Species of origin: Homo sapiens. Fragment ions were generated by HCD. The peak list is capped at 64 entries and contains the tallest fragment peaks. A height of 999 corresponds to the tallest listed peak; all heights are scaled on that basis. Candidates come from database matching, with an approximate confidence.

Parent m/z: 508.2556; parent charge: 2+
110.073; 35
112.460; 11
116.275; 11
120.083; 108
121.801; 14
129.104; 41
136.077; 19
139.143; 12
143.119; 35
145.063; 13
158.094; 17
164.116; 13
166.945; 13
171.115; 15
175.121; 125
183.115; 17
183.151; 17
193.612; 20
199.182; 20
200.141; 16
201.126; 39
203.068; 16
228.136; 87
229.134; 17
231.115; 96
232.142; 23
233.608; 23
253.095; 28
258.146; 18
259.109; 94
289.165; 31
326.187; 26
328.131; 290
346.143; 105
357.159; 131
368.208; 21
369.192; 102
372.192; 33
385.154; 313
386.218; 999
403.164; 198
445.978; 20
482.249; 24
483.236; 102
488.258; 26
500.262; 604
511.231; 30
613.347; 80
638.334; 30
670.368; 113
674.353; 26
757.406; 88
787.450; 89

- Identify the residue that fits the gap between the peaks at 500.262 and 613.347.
  The distance between the peaks is 113.085, which fits the residue mass of leucine or isoleucine (L/I), 113.084.

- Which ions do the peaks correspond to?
  175.121  y(1)
232.142  y(2)
289.165  y(3)
386.218  y(4)
500.262  y(5)
613.347  y(6)
670.368  y(7)
757.406  y(8)
259.109  b(2)
346.143  b(3)
403.164  b(4)
158.094  y(1)-NH3
368.208  y(4)-H2O
369.192  y(4)-NH3
483.236  y(5)-NH3
328.131  b(3)-H2O
385.154  b(4)-H2O
231.115  a(2)
143.119  int GL-CO
145.063  int SG
171.115  int GL
200.141  int LN-CO
228.136  int LN
258.146  int SGL
372.192  int SGLN
120.083  imm. F

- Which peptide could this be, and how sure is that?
  #1 (-17.03)-QFSGLNPGGR (confidence 0.99)